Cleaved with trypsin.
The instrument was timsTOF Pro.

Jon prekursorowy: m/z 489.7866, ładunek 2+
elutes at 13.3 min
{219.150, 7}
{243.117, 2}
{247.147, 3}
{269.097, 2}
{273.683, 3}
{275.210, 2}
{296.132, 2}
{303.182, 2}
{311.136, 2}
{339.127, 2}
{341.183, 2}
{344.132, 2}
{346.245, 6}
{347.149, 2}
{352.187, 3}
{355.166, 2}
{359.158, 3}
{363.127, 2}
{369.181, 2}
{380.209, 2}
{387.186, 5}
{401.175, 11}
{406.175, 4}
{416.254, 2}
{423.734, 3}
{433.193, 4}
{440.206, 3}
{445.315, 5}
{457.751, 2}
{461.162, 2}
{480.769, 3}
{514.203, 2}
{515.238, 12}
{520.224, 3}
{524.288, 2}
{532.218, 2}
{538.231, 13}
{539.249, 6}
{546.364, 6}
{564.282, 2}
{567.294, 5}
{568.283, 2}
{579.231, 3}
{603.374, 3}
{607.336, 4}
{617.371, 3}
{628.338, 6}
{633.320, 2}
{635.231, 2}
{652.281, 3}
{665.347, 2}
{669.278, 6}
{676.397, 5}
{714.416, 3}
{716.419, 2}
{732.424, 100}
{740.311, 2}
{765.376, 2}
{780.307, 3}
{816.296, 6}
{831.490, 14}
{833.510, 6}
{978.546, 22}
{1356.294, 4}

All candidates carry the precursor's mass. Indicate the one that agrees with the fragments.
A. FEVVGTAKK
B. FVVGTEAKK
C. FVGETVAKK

FVGETVAKK, listed as C.

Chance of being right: 0.99
Peak annotations:
732.424  y7
831.490  y8
219.150  a2
546.364  y5
346.245  y3
387.186  internal VGET
445.315  y4
247.147  b2
273.683  y5^2
714.416  y7-18
275.210  y2
416.254  y8^2
633.320  b6